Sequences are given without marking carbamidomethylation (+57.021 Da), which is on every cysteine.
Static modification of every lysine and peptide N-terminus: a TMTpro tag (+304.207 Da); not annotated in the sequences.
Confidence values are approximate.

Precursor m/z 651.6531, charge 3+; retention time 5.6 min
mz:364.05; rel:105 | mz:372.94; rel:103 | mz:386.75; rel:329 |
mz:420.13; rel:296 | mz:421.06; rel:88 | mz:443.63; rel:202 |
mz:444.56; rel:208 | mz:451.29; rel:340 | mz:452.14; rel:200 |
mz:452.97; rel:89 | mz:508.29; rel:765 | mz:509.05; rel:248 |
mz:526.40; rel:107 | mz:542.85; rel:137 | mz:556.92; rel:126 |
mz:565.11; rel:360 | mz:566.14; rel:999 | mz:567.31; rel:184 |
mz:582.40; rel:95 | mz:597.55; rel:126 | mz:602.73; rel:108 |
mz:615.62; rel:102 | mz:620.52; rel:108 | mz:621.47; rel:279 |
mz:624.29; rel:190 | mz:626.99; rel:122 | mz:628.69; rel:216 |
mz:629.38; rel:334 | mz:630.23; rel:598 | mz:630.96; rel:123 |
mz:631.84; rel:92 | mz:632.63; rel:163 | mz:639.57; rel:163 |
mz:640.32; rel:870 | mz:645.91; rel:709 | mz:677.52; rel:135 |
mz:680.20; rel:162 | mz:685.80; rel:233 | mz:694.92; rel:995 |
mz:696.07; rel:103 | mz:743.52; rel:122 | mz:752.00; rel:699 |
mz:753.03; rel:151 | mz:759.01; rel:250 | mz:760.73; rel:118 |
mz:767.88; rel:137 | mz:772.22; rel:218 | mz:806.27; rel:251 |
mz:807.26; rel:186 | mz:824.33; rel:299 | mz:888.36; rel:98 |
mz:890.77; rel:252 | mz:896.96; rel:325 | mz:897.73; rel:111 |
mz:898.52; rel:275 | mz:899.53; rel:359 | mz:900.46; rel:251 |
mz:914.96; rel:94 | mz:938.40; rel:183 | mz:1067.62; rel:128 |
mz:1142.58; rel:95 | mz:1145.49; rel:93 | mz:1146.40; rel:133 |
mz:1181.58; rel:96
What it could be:
1) DQSHNENEEDK (confidence 0.99)
Modifications: only the fixed ones | Molecular formula: C67[13C]14H127N19[15N]4O32 | Monoisotopic mass: 1951.9369 Da | Mass error: +0.3 ppm | Matched intensity: 42% | Protein match: Bifunctional coenzyme A synthase (Coasy, Q9DBL7) | Position in protein: 319-329 | Taxon: Mus musculus | Precursor neutral mass: 1951.937 Da
Marked peaks:
- b4++, 386.75
- b1+, 420.13
- b1+ 13C, 421.06
- b5++, 443.63
- y1+, 451.29
- b6++, 508.29
- b7++, 565.11
- y2+, 566.14
- y2+ 13C, 567.31
- b8++, 630.23
- prec-H2O+++, 645.91
- b10++, 752.00
- b4+, 772.22
- y4-H2O+, 806.27
- y4+, 824.33
- y5+, 938.40
- y7+, 1181.58

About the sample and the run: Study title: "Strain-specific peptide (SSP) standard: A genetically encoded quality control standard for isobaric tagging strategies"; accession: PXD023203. The sample originates from Mus musculus. The sample: material: liver; mixed channels: liver from 8 mouse strains (129S1/SvImJ, A/J, C57BL/6J, CAST/EiJ, NOD/ShiLtJ, NZO/HlLtJ, PWK/PhJ, WSB/EiJ). Digest: trypsin. Instrument: Orbitrap Eclipse; fragmentation: CID. Fragment masses are of low resolution, good to about 0.5 m/z.